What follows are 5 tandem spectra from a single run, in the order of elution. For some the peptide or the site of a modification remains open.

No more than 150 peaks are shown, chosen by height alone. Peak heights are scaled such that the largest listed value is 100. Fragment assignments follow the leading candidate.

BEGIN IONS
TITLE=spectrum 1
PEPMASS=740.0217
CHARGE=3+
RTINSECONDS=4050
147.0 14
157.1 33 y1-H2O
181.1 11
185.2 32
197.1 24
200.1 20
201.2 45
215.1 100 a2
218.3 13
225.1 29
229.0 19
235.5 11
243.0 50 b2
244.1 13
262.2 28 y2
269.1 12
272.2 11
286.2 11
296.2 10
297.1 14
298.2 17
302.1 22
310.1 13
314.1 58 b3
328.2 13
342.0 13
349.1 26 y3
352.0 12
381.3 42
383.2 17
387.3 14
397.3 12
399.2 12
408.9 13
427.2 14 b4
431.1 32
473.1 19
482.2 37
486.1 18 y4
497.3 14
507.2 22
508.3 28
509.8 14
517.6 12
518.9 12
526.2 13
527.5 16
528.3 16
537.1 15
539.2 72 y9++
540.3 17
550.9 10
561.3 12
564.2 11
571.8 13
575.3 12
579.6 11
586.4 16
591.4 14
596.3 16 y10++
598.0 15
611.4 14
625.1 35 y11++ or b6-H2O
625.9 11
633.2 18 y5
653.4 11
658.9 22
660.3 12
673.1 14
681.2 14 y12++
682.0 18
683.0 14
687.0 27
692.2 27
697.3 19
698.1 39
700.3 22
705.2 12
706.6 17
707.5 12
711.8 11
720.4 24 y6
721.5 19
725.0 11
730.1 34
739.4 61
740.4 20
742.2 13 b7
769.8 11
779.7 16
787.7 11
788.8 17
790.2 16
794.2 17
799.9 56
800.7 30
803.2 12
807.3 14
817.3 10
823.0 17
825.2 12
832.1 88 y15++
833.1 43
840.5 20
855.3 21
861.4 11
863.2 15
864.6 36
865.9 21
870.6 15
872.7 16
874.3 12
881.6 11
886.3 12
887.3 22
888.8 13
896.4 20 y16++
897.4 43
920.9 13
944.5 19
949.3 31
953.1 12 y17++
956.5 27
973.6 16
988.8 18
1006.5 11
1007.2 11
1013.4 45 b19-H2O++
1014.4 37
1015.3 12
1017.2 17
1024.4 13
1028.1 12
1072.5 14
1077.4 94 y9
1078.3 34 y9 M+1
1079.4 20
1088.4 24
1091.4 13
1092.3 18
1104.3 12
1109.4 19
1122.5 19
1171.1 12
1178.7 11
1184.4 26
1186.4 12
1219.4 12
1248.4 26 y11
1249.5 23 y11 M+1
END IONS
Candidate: ELAIESVDIGNPM(ox)LSM(ox)HSSR, probability 99%
Organism: Filifactor alocis
Precursor neutral mass: 2217.043 Da
Stretches of unproven order: E1-L2, S6-V7, P12-L14, S19-R20

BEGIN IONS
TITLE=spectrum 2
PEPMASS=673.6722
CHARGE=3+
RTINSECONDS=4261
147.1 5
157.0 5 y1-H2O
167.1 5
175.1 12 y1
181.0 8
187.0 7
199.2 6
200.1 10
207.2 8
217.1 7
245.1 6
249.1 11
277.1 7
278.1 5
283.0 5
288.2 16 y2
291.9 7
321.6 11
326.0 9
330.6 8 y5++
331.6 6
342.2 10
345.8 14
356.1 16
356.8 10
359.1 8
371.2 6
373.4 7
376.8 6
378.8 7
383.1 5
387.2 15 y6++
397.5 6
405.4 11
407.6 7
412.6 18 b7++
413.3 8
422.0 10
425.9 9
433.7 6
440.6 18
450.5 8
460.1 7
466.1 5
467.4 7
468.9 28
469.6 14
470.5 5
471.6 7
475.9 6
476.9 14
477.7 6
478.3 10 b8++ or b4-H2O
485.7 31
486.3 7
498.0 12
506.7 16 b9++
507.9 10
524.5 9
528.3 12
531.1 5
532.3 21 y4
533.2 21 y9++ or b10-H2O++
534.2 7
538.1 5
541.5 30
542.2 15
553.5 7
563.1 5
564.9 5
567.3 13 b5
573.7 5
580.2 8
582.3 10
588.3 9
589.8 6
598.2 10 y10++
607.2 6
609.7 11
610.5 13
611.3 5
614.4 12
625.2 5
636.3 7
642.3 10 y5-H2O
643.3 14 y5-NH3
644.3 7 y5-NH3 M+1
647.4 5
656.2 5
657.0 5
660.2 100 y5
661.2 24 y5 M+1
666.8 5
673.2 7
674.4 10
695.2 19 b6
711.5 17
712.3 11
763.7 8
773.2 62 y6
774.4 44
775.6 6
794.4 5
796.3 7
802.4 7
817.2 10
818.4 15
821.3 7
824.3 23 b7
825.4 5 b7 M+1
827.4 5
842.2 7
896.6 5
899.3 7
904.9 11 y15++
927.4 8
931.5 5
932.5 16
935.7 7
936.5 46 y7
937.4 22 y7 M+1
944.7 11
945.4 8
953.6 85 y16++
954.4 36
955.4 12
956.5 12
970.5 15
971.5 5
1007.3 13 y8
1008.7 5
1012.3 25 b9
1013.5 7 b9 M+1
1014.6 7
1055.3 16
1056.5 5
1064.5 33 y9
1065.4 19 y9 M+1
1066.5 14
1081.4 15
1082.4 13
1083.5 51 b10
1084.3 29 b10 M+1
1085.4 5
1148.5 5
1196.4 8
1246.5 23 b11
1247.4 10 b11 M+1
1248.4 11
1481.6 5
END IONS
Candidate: LPERAQEMGAYLQDELR, probability 99%
Organism: Filifactor alocis
Precursor neutral mass: 2017.995 Da
Stretches of unproven order: E3-A5, D14-E15

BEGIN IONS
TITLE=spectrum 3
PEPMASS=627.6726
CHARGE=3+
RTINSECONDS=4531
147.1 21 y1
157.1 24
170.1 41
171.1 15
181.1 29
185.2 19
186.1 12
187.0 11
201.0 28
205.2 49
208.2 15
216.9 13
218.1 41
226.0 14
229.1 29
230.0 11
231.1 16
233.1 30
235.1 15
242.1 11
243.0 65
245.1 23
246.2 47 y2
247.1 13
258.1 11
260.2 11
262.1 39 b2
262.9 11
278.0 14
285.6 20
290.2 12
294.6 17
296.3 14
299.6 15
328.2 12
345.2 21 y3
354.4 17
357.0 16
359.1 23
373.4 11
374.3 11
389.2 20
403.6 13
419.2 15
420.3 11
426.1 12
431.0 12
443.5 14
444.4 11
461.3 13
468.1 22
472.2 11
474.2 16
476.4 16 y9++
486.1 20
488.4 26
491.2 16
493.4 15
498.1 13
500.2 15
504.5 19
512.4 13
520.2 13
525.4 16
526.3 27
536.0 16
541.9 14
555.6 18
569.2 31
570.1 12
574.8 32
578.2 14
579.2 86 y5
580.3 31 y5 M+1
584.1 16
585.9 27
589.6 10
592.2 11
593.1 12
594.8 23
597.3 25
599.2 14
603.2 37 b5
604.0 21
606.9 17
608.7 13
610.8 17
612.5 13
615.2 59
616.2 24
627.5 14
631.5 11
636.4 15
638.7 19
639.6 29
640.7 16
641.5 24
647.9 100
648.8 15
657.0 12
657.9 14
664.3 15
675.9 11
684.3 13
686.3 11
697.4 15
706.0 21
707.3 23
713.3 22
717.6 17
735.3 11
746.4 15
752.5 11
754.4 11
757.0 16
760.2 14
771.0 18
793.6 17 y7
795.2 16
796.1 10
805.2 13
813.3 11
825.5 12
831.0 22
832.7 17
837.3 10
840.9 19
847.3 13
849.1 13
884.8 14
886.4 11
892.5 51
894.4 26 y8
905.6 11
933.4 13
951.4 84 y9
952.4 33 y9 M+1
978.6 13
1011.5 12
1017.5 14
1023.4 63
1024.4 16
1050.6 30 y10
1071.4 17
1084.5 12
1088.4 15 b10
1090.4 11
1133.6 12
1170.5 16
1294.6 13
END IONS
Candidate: NM(ox)IEVPMVGTTIPHVVK, probability 70% or NMIEVPM(ox)VGTTIPHVVK, probability 30%
The fragments leave the site open.
Organism: Filifactor alocis
Precursor neutral mass: 1879.996 Da

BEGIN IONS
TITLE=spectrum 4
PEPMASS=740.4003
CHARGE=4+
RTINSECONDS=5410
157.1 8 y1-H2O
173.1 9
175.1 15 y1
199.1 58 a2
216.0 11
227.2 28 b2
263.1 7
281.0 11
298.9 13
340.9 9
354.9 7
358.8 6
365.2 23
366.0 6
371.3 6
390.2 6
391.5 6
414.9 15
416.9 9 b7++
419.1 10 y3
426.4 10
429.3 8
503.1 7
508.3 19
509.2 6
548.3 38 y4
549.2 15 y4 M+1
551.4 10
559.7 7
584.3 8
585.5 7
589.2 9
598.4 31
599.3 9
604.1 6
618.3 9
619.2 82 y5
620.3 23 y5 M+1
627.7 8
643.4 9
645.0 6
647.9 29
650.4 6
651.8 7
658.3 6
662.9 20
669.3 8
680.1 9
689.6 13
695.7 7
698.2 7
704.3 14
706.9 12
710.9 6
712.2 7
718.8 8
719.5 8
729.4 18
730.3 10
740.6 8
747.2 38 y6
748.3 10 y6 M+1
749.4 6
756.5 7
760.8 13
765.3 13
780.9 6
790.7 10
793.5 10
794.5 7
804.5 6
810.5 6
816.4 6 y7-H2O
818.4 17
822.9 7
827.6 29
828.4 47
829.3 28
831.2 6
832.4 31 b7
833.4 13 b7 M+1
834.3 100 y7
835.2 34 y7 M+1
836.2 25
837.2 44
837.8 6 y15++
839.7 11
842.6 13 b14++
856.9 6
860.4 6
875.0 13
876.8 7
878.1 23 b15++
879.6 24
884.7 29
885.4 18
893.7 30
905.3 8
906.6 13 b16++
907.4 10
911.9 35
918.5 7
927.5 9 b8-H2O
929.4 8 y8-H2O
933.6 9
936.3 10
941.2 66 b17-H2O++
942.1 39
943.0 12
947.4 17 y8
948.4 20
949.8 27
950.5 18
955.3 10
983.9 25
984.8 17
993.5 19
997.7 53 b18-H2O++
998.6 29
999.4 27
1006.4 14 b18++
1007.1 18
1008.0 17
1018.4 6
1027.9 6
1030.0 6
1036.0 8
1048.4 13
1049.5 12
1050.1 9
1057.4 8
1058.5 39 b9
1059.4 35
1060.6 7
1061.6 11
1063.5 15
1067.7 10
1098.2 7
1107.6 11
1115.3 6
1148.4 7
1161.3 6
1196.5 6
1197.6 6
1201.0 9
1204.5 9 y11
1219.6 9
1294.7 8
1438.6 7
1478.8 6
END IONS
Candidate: ILPLEEHLIPEHVYAGSLLSQAEMIR, probability 99%
Organism: Filifactor alocis
Precursor neutral mass: 2957.572 Da
Stretches of unproven order: P3-H7, P10-E11, H12-Y14, S17-L18, M24-I25

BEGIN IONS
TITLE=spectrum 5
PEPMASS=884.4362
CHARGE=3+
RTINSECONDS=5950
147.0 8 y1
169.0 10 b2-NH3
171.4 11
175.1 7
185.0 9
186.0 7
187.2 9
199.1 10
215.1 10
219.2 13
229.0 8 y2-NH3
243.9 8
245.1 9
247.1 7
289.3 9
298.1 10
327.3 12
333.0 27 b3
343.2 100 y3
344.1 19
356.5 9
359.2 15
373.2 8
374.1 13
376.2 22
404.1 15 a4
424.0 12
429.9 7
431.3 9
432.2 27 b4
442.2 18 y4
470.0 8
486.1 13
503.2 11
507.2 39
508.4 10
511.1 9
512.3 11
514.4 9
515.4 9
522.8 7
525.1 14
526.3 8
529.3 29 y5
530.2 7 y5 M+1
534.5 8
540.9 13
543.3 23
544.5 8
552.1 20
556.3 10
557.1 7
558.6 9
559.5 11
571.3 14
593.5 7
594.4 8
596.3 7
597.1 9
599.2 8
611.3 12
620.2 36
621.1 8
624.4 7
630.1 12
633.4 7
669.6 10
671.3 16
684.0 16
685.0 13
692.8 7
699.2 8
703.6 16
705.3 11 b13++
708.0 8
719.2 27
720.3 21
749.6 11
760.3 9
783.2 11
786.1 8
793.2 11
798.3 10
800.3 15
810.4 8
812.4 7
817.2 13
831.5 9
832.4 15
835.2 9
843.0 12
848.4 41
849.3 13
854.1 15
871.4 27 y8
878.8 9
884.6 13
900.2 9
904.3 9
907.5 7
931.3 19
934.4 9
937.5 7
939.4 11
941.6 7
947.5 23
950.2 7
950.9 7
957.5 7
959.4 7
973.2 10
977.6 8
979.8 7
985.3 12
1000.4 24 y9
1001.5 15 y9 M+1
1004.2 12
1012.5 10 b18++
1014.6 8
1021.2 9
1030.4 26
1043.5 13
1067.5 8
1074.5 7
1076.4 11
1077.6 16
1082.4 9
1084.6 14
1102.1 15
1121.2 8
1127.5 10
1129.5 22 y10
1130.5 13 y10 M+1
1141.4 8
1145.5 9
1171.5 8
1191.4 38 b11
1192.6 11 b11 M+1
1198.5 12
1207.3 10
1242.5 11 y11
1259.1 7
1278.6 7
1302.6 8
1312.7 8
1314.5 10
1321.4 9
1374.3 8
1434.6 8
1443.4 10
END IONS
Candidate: GQM(ox)VPEFESVAFALEENEVSVPVK, probability 99%
Organism: Filifactor alocis
Precursor neutral mass: 2650.287 Da
Stretches of unproven order: G1-M3, P5-A11, F12-A13, N17-E18, P22-V23

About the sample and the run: The sample was sourced from Filifactor alocis. The study compares the whole proteomes of a Filifactor alocis reference strain and nine clinical oral isolates by label-free quantification, in triplicate cultures per strain. Strains carrying the RTX toxin gene ftxA are compared with strains lacking it. Recorded for this sample: material: cells; medium: fastidious anaerobe agar; time: 3 days; extract: tryptic digest (PreOmics iST). The sample was digested using trypsin. Fragmentation: HCD; instrument: Orbitrap Fusion. Fragment m/z values are accurate only to about 0.5.